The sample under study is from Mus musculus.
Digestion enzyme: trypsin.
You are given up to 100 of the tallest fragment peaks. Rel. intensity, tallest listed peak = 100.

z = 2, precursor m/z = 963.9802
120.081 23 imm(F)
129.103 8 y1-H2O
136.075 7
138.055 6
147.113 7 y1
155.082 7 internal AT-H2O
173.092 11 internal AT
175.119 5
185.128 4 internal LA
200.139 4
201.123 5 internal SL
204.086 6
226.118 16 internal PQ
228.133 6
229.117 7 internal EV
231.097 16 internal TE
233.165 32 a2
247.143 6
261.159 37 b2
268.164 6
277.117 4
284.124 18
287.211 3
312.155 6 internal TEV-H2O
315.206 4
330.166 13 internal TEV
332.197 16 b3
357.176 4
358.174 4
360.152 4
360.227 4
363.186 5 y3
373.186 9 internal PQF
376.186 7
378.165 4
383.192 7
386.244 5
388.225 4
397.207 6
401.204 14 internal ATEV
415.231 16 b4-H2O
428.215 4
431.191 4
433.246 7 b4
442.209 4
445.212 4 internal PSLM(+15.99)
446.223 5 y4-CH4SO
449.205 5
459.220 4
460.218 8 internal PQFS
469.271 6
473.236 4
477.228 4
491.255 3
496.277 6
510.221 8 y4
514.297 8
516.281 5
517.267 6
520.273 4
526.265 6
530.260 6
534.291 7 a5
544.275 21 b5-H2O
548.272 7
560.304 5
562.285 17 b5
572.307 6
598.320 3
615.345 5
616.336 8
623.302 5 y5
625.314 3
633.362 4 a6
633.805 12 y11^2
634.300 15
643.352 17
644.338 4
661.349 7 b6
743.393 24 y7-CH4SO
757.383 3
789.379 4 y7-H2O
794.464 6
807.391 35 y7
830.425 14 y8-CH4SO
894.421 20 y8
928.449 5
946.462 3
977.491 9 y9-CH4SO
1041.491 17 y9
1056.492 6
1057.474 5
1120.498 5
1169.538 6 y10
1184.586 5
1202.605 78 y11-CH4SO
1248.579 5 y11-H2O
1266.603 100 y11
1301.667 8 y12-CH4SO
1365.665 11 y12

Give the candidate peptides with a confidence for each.
FLATEVPQFSPSLM(+15.99)SEK - almost certain, 99%

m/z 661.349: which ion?
m/z 661.349 = b6; the first 6 residues (FLATEV), charge 1+.

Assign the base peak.
m/z 1266.603 is assigned as y11, that is, the last 11 residues (PQFSPSLMSEK), charge 1+.